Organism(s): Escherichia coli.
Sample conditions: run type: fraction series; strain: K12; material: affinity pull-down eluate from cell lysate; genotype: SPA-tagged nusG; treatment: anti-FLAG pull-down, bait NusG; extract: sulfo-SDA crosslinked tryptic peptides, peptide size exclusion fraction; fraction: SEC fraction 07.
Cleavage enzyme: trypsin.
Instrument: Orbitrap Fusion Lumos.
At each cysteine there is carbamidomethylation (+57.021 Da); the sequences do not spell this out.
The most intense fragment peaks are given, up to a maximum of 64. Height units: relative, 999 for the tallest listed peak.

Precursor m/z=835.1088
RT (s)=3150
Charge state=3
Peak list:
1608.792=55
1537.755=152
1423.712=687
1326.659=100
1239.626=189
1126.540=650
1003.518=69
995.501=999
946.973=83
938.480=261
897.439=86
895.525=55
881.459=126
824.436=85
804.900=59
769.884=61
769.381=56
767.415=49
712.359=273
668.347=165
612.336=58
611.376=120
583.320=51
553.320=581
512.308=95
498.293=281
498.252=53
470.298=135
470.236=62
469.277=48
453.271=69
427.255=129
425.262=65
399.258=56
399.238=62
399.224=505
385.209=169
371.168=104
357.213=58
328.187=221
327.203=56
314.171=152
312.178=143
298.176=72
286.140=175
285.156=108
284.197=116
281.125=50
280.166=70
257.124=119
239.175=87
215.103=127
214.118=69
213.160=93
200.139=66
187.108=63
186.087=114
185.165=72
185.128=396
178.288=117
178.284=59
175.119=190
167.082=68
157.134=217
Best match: LAVDVIVNAANPSLMGGGGVDGAIHR
Conf.: very strong
Modifications: none; Error: +1.3 ppm; From protein: O-acetyl-ADP-ribose deacetylase (ymdB, P0A8D8); Protein positions: 15-40; Protein's organism: Escherichia coli
Ions assigned: 157.134 (a2), 175.119 (y1), 185.128 (b2), 185.165 (VI-CO internal), 186.087 (NA internal), 187.108 (VD-CO internal), 213.160 (VI internal), 214.118 (VN internal), 215.103 (VD internal), 257.124 (NAA internal), 280.166 (PSL-H2O internal), 284.197 (b3), 285.156 (VNA internal), 286.140 (AVD internal), 298.176 (PSL internal), 312.178 (y2), 314.171 (VDV internal), 327.203 (IVN internal), 328.187 (DVI internal), 371.168 (NAAN internal), 385.209 (AVDV internal), 399.224 (b4), 425.262 (y3), 427.255 (VDVI internal), 470.298 (a5), 498.252 (y11++), 498.293 (b5), 553.320 (y5), 611.376 (b6), 668.347 (y6), 712.359 (y15++), 767.415 (y7), 769.381 (y16++), 769.884 (y16++ iso1), 804.900 (y17++), 824.436 (y8), 881.459 (y9), 895.525 (b9), 897.439 (y19++), 938.480 (y10), 946.973 (y20++), 995.501 (y11), 1003.518 (y21++), 1126.540 (y12), 1239.626 (y13), 1326.659 (y14), 1423.712 (y15), 1537.755 (y16), 1608.792 (y17)